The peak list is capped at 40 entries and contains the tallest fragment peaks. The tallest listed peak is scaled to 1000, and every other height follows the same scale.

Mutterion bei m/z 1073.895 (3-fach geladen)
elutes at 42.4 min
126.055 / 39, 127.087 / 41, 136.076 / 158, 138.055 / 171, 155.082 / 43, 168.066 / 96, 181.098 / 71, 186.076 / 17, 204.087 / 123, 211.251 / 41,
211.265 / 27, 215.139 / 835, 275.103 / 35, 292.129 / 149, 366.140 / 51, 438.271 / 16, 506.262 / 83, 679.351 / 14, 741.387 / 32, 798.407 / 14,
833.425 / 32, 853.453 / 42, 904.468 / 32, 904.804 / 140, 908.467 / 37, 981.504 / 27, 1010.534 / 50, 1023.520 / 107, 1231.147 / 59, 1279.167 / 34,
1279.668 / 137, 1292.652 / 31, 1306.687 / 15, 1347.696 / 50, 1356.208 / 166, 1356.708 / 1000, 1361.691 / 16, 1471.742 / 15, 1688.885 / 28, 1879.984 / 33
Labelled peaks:
* 741.387 = y8
* 798.407 = y9 +G
* 1023.520 = y11 +PQ
* 1879.984 = y20
* 1231.147 = y26^2
* 1279.668 = y27^2 +P
* 1356.708 = y29^2 +GP
* 155.082 = b2 +PG
* 908.467 = y10-H2O
* 1347.696 = y29-H2O^2
* 127.087 = a2
Candidates:
#1 PGKPQGPPPQGGNKPQ[Deamidated]GPPPPGKPQGPPAQGGSK (prob. 0.40)
#2 PGKPQGPPPQGGNKPQGPPPPGKPQ[Deamidated]GPPAQGGSK (prob. 0.05)
#3 PGKPQGPPPQGGN[Deamidated]KPQGPPPPGKPQGPPAQGGSK (prob. 0.05)
The fragments leave the site open.
Observed mass: 3218.663 Da

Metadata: In terms of species, the sample is from Homo sapiens. Conditions of this sample: material: stimulated saliva; extract: LysC and trypsin digest; method: nano-LC C18 reversed phase, Q Exactive HF, top12 DDA HCD. Precursors were fragmented using HCD.